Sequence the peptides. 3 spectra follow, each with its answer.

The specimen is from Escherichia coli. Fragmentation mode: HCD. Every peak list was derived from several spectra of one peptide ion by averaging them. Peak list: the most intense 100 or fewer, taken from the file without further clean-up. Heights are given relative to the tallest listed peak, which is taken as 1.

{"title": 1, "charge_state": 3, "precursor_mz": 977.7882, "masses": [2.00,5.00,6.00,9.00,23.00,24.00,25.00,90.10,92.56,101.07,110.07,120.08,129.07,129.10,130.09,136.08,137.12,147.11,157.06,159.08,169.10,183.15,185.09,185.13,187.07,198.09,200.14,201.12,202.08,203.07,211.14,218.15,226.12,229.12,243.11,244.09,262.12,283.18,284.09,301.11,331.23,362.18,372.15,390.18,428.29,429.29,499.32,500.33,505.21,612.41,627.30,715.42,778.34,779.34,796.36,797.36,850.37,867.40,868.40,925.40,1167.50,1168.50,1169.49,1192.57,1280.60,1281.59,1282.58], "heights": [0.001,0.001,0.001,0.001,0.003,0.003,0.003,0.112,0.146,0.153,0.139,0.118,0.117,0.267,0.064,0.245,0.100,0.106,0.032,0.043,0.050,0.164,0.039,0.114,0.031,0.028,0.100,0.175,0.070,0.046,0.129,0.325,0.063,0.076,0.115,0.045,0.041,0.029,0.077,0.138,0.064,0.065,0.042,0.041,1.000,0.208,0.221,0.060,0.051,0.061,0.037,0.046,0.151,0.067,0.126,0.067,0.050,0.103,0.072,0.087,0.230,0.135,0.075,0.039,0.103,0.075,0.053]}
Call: GANFDKYAGQDIVSN[Deamidated]ASC[Carbamidomethyl]TTN[Deamidated]CLAPLAK
Confidence: confident
Competing matches: -
PTMs: deamidation on N15, carbamidomethylation on C18 and deamidation on N21 | Matched intensity: 83% | Cleavages seen: 16 of 27 | Residues whose order the peaks leave open: G1-A2, K6-Y7, G9-D11, V13-S17, C18-N21
Matched peaks: y(1) 147.11; y(2) 218.15; y(3) 331.23; y(4) 428.29; y(5) 499.32; y(6) 612.41; y(7) 715.42; y(11) 1192.57; b(2) 129.07; b(3) 243.11; b(4) 390.18; b(5) 505.21; b(7) 796.36; b(8) 867.40; b(11) 1167.50; b(12) 1280.60; y(1)-H2O 129.10; y(1)-NH3 130.09; y(2)-H2O 200.14; y(2)-NH3 201.12; b(8)-NH3 850.37; a(2) 101.07; a(4) 362.18; internal-AS 159.08; internal-AP 169.10; internal-PL-CO 183.15; internal-LA 185.13; internal-N[Deamidated]A 187.07; internal-SN[Deamidated] 203.07; internal-PL 211.14; internal-DI 229.12; internal-QD 244.09; internal-NF 262.12; internal-GQD 301.11; internal-AGQD 372.15; immonium F 120.08; immonium Y 136.08; y(4) isotope 429.29; y(5) isotope 500.33; b(7) isotope 797.36; b(8) isotope 868.40; b(11) isotope 1168.50; b(11) 2nd isotope 1169.49; b(12) isotope 1281.59; b(12) 2nd isotope 1282.58

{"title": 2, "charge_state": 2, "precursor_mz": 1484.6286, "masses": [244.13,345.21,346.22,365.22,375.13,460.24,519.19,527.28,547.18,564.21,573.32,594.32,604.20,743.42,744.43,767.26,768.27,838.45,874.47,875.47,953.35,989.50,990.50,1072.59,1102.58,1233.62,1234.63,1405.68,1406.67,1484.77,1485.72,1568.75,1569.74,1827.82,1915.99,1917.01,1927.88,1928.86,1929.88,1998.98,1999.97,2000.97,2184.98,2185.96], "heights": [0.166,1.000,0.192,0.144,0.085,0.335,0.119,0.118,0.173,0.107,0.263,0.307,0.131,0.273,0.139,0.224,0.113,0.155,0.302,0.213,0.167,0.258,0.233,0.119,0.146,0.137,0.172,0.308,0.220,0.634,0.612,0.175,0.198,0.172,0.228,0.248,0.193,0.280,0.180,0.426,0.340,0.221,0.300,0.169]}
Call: GGDGNYGYN[Deamidated]AATEEYGN[Deamidated]MIDMGILDPTK
Confidence: probable
Competing matches: GGDGN[Deamidated]YGYNAATEEYGN[Deamidated]MIDMGILDPTK - unlikely
The peaks do not settle the modification site.
PTMs: deamidation on N9 and deamidation on N17 | Matched intensity: 63% | Cleavages seen: 13 of 27 | Residues whose order the peaks leave open: G1-Y6, G7-Y8, N9-A11, T12-E14, G16-N17, G22-I23, P26-K28
Matched peaks for the first candidate: y(3) 345.21; y(4) 460.24; y(5) 573.32; y(7) 743.42; y(8) 874.47; y(9) 989.50; y(10) 1102.58; y(11) 1233.62; y(13) 1405.68; y(14) 1568.75; y(17) 1927.88; y(20) 2184.98; b(6) 564.21; b(6)-NH3 547.18; b(7)-NH3 604.20; b(8)-NH3 767.26; b(10)-NH3 953.35; internal-AAT 244.13; y(3) isotope 346.22; y(7) isotope 744.43; b(8)-NH3 isotope 768.27; y(8) isotope 875.47; y(9) isotope 990.50; y(11) isotope 1234.63; y(13) isotope 1406.67; y(14) isotope 1569.74; y(17) isotope 1928.86; y(17) 2nd isotope 1929.88; y(20) isotope 2185.96

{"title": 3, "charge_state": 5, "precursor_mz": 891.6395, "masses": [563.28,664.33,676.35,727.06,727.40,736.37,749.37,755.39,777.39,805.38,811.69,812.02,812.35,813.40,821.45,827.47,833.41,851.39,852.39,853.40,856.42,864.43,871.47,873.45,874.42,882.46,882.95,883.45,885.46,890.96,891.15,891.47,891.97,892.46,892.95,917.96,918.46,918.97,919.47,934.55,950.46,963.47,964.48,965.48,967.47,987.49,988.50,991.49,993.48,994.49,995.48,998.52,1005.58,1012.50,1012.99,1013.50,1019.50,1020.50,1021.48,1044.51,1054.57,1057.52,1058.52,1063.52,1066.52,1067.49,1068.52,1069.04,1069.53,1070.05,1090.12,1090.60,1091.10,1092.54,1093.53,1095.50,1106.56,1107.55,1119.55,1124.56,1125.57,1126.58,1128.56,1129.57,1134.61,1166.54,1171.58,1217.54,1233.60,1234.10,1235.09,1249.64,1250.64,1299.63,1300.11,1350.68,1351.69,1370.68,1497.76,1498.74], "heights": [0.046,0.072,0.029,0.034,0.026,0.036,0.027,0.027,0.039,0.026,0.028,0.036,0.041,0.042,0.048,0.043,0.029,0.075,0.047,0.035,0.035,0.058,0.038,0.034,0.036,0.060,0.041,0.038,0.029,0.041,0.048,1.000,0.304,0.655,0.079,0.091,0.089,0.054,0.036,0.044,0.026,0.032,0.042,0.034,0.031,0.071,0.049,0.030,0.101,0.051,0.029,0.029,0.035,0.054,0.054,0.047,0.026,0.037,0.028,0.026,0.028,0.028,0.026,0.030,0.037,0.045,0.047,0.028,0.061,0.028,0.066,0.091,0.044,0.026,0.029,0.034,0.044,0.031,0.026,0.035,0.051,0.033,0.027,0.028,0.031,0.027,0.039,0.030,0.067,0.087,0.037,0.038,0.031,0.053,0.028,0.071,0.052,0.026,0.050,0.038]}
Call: GDKLAVVSTANQDSPLM[Oxidation]GEAISGASGFPIMGLDVWEHAYYLK
Confidence: probable
Competing matches: -
PTMs: oxidation on M17 | Matched intensity: 10% | Cleavages seen: 8 of 41 | Residues whose order the peaks leave open: G1-T9, A10-D13, S14-G18, E19-I21, S22-G23, S25-G26, P28-K42
Matched peaks: y(15)++ 917.96; y(16)++ 991.49; y(18)++ 1063.52; y(24)+++ 885.46; b(9) 871.47; b(13) 1299.63; b(21)++ 1057.52; b(23)++ 1129.57; y(6)-NH3 777.39; y(8)-NH3 1092.54; y(15)++ isotope 918.46; y(15)++ 2nd isotope 918.97; y(15)++ 3rd isotope 919.47; y(8)-NH3 isotope 1093.53